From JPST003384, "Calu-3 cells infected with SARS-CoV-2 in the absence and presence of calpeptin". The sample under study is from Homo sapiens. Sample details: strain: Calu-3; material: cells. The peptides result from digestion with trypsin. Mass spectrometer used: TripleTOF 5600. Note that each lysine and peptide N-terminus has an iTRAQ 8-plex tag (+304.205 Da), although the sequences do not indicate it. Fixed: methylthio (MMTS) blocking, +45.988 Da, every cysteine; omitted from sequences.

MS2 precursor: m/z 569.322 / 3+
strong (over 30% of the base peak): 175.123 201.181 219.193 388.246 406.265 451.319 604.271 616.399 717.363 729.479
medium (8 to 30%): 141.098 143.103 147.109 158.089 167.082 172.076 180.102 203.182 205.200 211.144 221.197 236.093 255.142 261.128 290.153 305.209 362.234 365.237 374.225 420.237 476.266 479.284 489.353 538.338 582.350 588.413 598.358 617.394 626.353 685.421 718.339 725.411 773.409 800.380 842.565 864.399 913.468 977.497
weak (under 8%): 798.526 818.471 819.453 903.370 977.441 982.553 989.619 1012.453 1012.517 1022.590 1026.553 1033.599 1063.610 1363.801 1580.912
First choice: TPLLLM[+15.9949]LGQEDR (secure, 99%)
Molecular formula: C67[13C]7H128N19[15N]O23S | Calculated monoisotopic mass: 1704.9387 Da | Share of listed intensity explained: 38%
Matched peaks: 175.123 y1, 290.153 y2, 406.265 b1, 588.413 a3, 604.271 y5, 616.399 b3, 717.363 y6, 729.479 b4, 842.565 b5, 864.399 y7, 977.497 y8, 989.619 b6